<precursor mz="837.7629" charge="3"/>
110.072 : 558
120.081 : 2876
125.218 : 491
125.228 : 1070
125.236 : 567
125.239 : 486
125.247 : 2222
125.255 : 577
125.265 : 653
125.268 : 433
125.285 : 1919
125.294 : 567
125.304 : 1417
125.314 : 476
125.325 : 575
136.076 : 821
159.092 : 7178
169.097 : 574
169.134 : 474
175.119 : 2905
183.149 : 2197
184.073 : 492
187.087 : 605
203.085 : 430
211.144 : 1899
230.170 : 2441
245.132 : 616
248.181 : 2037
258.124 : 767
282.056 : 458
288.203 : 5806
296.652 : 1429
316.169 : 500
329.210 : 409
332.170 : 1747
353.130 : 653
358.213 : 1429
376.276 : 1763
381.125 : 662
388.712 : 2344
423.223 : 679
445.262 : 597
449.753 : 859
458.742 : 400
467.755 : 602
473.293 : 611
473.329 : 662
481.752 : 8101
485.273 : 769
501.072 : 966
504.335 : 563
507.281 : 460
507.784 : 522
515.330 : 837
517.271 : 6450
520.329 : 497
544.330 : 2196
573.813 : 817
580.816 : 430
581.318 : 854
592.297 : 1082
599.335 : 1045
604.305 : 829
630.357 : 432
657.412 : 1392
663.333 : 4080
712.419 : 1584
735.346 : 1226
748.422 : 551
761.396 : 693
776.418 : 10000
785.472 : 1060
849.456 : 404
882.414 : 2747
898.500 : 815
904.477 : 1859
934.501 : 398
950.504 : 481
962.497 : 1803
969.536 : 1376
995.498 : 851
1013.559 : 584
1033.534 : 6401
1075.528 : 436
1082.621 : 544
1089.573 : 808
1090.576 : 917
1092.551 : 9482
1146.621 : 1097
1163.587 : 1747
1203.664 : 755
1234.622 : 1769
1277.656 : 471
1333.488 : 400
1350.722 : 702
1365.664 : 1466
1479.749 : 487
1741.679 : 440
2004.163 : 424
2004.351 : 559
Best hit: [+229.1629]-SQM[+15.9949]ALWAIMAAPLFMSNDLR
How sure: 99%
Competing matches: none
Monoisotopic mass: 2510.2687 Da | Precursor mass error: -0.7 ppm | Explained intensity: 60% | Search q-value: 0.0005 | Observed mass: 2510.267 Da | Order taken from the database: S1-Q2, N17-D18
Ion assignments: 776.418: b5 | 1092.551: y9 | 159.092: imm(W) | 517.271: y4 | 1033.534: b7 | 288.203: y2 | 663.333: b4 | 175.119: y1 | 120.081: imm(F) | 882.414: y7 | 230.170: intact tag | 183.149: int. PL-CO | 211.144: int. PL | 962.497: b6 | 1234.622: y11 | 1163.587: y10 | 712.419: b5-CH4SO | 1365.664: y12 | 358.213: int. PLF | 969.536: b7-CH4SO | 735.346: y6 | 1146.621: b8 | 592.297: b3 | 599.335: b4-CH4SO | 995.498: y8 | 604.305: y5 | 898.500: b6-CH4SO | 258.124: int. WA | 245.132: int. IM | 445.262: b2 | 169.097: int. AP | 748.422: a5 | 1082.621: b8-CH4SO | 316.169: int. AIM | 1277.656: b9 | 1075.528: y9-NH3 | 203.085: int. MA | 934.501: a6

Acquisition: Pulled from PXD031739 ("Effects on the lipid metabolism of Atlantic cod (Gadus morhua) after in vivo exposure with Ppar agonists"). Sample from Gadus morhua. Juvenile male Atlantic cod were injected with the Ppar agonists WY-14,643 or GW501516 at low and high dose, or with solvent control. Liver proteomics with TMT 10-plex labelling was used to study effects on lipid metabolism. Conditions of this sample: material: liver. Cleavage enzyme: trypsin. Fragmentation by HCD; spectra measured on Q Exactive.